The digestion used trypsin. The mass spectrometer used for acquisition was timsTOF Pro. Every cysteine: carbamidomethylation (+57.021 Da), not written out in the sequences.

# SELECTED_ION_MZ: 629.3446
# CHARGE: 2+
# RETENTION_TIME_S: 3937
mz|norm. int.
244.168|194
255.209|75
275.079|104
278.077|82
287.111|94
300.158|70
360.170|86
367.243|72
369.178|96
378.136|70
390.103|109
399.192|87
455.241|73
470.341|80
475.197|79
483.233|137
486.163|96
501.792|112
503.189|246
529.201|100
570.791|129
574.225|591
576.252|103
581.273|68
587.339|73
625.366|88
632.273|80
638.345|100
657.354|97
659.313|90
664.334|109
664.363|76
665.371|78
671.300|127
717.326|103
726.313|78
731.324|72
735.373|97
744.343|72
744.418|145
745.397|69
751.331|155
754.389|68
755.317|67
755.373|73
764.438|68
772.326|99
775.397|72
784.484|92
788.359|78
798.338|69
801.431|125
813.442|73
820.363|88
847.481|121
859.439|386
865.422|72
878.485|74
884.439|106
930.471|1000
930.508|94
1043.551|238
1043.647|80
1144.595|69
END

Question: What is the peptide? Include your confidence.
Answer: LTLADCNLLPK
Chance of being right: 99%

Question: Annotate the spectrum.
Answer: 244.168 [y2], 300.158 [LAD internal], 470.341 [y4], 744.418 [y6], 788.359 [b7], 859.439 [y7], 930.471 [y8], 1043.551 [y9], 1144.595 [y10]

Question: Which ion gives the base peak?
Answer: The peak at m/z 930.471 comes from y8, that is, the last 8 residues (ADCNLLPK), charge 1+.

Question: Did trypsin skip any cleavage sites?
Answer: No, none.

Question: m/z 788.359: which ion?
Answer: Ion: b7. m/z: 788.359. Corresponds to the first 7 residues (LTLADCN), charge 1+.

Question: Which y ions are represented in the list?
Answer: y2, y4, y6, y7, y8, y9 and y10.